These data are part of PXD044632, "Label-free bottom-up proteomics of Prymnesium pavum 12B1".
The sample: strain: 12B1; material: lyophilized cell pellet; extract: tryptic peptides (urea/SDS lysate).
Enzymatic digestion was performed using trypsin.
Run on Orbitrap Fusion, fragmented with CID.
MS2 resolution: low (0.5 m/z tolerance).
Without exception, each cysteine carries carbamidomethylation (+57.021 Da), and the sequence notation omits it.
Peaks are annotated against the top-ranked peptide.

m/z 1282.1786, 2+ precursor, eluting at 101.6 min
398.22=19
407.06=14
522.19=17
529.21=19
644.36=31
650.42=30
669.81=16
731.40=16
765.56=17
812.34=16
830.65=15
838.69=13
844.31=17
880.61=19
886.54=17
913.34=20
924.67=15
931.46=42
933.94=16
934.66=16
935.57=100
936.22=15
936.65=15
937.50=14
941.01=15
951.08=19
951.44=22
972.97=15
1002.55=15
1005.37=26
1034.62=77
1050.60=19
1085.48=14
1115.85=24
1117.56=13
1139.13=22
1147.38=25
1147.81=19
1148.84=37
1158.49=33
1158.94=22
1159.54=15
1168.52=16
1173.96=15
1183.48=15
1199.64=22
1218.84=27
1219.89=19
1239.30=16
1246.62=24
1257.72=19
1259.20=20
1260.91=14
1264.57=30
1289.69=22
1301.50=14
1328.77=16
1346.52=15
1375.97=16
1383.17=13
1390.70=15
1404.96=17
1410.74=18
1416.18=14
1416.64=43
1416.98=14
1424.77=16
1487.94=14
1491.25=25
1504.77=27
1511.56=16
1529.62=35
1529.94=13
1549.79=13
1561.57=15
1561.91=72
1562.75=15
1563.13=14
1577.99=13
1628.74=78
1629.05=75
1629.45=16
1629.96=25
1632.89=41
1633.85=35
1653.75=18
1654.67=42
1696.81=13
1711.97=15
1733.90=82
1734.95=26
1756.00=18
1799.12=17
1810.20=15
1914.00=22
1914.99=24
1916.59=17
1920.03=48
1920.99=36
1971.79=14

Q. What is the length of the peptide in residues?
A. The peptide is 25 residues long.

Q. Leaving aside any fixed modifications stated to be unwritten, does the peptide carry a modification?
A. No reportable modification.

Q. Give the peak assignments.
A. 522.19 (y4); 650.42 (y5 +Q); 935.57 (y8 +GID); 1034.62 (y9 +V); 1147.81 (y10 +L); 1218.84 (y11 +A); 1289.69 (y12 +A); 1390.70 (y13 +T); 1504.77 (y14 +N); 1561.91 (y15 +G); 1632.89 (y16 +A); 1733.90 (y17 +T); 1920.03 (y19 +SV); 529.21 (b5); 644.36 (b6 +D); 731.40 (b7 +S); 830.65 (b8 +V); 931.46 (b9 +T); 1002.55 (b10 +A); 1416.64 (b15); 1529.62 (b16 +L); 1628.74 (b17 +V); 1799.12 (b19 +GI); 1914.00 (b20 +D); 812.34 (b8-H2O); 913.34 (b9-H2O); 765.56 (y6 or b16++); 1219.89 (y11 isotope); 1562.75 (y15 isotope); 1633.85 (y16 isotope); 1734.95 (y17 isotope); 1914.99 (b20 isotope); 1920.99 (y19 isotope)

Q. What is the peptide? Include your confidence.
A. KTEAVDSVTAGNTAALVGIDQYLVK
How sure: confident, 99%

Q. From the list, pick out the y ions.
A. y4, y5, y8, y9, y10, y11, y12, y13, y14, y15, y16, y17 and y19.

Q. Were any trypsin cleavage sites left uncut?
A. Yes: after K1 (1 in all).